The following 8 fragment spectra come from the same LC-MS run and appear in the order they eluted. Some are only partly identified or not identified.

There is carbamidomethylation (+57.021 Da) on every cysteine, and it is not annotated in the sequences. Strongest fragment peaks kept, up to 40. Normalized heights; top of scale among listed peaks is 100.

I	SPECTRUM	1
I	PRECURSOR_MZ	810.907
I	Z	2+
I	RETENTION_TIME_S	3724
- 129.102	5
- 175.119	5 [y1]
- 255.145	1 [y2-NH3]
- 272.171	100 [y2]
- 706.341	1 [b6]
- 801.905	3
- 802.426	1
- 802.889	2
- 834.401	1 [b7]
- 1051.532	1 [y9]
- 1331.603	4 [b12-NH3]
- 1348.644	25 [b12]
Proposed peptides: {"IGFHNHQQSALDPR as its M+1 isotope": 0.90}

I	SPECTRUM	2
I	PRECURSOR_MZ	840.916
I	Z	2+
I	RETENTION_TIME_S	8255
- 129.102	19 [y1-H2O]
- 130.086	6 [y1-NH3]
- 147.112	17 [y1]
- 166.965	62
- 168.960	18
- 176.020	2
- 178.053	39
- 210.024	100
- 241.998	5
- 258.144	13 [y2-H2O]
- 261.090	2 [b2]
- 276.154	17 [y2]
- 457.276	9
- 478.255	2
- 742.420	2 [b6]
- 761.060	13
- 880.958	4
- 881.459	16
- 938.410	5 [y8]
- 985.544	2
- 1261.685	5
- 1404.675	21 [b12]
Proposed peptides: {"MEVIRLPGYTEDEK as its M+1 isotope": 0.90}

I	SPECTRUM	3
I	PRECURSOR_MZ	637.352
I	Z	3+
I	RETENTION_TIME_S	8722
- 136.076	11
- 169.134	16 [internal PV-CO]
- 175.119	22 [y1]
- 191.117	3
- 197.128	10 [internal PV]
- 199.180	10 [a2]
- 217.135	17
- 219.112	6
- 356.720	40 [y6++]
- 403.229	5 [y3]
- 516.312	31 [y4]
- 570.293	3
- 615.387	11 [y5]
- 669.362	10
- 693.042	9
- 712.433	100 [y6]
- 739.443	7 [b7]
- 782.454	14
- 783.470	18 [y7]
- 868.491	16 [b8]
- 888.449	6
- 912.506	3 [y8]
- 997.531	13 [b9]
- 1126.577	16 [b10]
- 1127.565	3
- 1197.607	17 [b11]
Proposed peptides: {"LLGREVAEEEAPVILDR as its M+1 isotope": 0.90, "LLGRDALEEEAPVILDR as its M+1 isotope": 0.05}

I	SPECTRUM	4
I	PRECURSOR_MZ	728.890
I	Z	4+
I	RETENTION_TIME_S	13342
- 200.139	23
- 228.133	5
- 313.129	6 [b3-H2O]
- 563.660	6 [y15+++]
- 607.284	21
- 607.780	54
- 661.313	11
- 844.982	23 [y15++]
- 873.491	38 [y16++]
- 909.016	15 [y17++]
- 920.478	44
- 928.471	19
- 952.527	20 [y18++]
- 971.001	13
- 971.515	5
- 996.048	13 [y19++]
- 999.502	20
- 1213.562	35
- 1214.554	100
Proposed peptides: {"GSWFLTTGASSAGPGIELLLGRDHLVEK as its M+1 isotope": 0.60, "anything else": 0.40}

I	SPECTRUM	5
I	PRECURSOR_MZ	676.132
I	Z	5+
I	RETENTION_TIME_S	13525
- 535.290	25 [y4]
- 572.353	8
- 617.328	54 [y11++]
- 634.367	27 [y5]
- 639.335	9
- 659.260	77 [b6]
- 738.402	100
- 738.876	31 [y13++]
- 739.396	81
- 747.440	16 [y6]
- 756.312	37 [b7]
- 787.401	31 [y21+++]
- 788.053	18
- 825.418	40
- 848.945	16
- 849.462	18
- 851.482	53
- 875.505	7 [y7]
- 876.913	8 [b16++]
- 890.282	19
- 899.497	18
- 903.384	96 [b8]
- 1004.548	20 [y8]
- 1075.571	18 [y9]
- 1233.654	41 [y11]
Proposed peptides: {"NDEKGDPFINESHVVAFGWGTAEQLVEMKK as its M+1 isotope": 0.90}

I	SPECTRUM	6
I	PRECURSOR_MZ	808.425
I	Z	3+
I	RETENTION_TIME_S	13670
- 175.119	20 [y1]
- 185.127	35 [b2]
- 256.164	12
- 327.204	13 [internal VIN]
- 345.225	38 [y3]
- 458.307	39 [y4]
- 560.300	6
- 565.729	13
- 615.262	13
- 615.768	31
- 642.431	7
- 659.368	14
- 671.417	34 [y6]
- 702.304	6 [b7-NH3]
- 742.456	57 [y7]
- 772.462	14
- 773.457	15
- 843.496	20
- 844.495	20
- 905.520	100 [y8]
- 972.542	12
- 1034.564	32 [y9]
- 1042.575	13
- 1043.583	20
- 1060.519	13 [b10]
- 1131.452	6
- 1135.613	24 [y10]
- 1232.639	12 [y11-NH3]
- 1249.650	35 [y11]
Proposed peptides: {"LASFENGELVINTEYANVIGLR as its M+1 isotope": 0.98}

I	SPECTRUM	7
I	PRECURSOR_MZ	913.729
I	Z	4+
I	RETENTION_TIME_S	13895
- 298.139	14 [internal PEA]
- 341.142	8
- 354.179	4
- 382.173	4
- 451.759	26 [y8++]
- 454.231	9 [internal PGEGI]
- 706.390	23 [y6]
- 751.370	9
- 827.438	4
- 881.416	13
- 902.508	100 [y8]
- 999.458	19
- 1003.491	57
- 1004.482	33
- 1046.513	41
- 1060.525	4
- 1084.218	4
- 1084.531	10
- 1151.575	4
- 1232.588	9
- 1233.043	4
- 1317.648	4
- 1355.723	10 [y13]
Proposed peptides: {"VIGLNLDGIGGSALTDSSIDVPEAPGEGIPVTYVPAR as its M+2 isotope": 0.55, "VIGLN[Deamidated]LDGIGGSALTDSSIDVPEAPGEGIPVTYVPAR as its M+1 isotope": 0.05, "anything else": 0.40}

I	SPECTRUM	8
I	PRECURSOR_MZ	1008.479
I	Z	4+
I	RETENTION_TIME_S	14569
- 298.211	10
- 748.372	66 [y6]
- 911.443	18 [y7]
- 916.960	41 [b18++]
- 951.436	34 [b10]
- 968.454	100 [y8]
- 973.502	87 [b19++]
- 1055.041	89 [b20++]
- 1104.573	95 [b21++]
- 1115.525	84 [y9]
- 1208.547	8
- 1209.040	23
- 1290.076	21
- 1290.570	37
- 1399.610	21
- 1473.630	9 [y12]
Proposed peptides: {"HAGVVDAEATIANDNRVVLYVWYDNEFGYSCQVVR as its M+1 isotope": 0.60, "HAGVVDAEATIANDNRVVLYVWYDN[Deamidated]EFGYSCQVVR": 0.15, "anything else": 0.25}

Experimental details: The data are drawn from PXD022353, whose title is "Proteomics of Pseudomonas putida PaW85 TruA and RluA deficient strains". The biological material was derived from Pseudomonas putida KT2440. Sample details: strain: PaW85 (KT2440 isogenic); material: whole cells; genotype: rluA deletion; medium: M9 glucose + casamino acids; time: mid-log phase. The digest was prepared with trypsin. Instrument: LTQ Orbitrap XL.